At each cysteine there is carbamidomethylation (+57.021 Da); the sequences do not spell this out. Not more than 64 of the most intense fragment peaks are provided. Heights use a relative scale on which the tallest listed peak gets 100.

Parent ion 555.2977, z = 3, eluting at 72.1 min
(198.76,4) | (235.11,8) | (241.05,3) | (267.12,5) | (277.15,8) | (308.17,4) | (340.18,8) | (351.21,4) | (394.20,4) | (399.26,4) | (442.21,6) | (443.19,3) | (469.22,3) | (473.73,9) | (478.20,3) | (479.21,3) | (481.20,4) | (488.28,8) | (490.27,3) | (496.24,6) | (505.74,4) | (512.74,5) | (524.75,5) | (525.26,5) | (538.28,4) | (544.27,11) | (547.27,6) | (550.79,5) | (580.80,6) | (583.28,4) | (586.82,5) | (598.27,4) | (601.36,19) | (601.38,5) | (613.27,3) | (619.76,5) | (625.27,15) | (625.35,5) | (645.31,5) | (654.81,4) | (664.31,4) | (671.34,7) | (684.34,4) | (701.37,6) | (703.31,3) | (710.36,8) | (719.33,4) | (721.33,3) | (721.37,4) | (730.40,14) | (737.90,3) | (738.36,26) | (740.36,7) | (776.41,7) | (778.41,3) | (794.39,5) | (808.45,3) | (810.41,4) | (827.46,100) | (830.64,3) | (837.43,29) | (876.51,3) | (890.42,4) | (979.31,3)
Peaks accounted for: 488.28 y(4); 601.36 y(5); 730.40 y(6); 827.46 y(7); 478.20 b(4); 625.27 b(5); 738.36 b(6); 837.43 b(7); 721.33 b(6)-17; 710.36 a(6); 340.18 PEI internal; 469.22 PEIE internal
Sequences that fit:
- HQPDFIVPEIEAIR | 99%
Error: -1.0 ppm; Taxon: Flavobacterium johnsoniae; Measured neutral mass: 1662.871 Da

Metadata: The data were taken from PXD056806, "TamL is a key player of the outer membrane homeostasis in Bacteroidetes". organism=Flavobacterium johnsoniae. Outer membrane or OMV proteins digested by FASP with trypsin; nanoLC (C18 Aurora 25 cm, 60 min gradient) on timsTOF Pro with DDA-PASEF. The sample: medium: CYE medium. The protein sample was treated with trypsin for digestion. Instrument of acquisition: timsTOF Pro.